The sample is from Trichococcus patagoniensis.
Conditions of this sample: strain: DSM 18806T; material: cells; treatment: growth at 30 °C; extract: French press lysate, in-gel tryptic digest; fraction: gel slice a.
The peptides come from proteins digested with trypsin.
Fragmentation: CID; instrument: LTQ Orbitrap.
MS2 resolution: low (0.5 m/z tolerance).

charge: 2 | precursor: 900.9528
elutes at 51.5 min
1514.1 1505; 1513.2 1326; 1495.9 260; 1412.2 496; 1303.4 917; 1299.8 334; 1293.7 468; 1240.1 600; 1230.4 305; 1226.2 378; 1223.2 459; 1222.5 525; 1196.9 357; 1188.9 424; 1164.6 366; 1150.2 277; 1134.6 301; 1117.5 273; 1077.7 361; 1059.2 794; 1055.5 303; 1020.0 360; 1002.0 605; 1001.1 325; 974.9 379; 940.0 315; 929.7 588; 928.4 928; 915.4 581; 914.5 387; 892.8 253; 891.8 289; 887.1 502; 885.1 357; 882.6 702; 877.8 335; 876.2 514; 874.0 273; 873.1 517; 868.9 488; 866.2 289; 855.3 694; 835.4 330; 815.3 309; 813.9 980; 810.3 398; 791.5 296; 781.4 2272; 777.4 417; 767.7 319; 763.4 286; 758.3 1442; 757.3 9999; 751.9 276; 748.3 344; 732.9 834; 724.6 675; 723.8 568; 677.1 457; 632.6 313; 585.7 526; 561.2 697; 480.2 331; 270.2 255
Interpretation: SSIPLS[Formyl]EMFGYATTLR (probable)
Modifications: formylation on S6
Formula: C80H125N19O26S
Precursor mass error: +8.1 ppm
Share of listed intensity explained: 41%
Bonds covered: 6 of 15
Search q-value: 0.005
From protein: Elongation factor G (fusA, A0A2T5IP98)
Location: 644-659
Stretches of unproven order: P4-L5, S6-M8, G10-Y11, A12-R16
Peak identities:
y5 561.2
y7 781.4
y8 928.4
y11 1303.4
y13^2 757.3
y14^2 813.9
y7-H2O 763.4
b5-H2O 480.2
b8-H2O 855.3
b11-H2O 1222.5